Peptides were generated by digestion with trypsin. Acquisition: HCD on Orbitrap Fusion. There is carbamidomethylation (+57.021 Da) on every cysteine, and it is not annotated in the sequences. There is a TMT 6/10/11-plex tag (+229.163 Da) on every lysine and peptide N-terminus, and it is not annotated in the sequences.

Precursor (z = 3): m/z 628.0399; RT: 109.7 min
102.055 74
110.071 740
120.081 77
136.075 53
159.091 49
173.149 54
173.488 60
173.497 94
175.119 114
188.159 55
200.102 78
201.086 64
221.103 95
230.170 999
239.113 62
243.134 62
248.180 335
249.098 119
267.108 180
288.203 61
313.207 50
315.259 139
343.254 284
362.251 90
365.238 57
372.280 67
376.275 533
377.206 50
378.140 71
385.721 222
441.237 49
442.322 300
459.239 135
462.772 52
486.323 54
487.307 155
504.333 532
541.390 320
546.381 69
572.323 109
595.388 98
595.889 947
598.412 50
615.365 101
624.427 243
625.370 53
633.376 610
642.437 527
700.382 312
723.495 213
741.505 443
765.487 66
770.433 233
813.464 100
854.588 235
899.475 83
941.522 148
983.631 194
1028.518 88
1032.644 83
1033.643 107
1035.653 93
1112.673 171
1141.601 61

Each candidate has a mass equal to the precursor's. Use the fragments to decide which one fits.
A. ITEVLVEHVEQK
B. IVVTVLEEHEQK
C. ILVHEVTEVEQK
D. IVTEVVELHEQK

Answer: B (IVVTVLEEHEQK). Count of matched b and y ions: 6 for A, 17 for B, 6 for C and 9 for D.

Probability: 99%
Annotated peaks:
immonium E: 102.055
immonium H: 110.071
tag ion: 230.170
internal EH-CO: 239.113
internal LE: 243.134
internal EH-H2O: 249.098
internal EH: 267.108
a1: 315.259
b1: 343.254
y1: 376.275
y4-NH3++: 377.206
y4++: 385.721
y5-H2O++: 441.237
b2: 442.322
y2-H2O: 486.323
y2-NH3: 487.307
y2: 504.333
b3: 541.390
y3-H2O: 615.365
b4-H2O: 624.427
b9++: 625.370
y3: 633.376
b4: 642.437
b5-H2O: 723.495
b5: 741.505
y4: 770.433
b6: 854.588
y5: 899.475
b7: 983.631
y6: 1028.518
b8: 1112.673
y7: 1141.601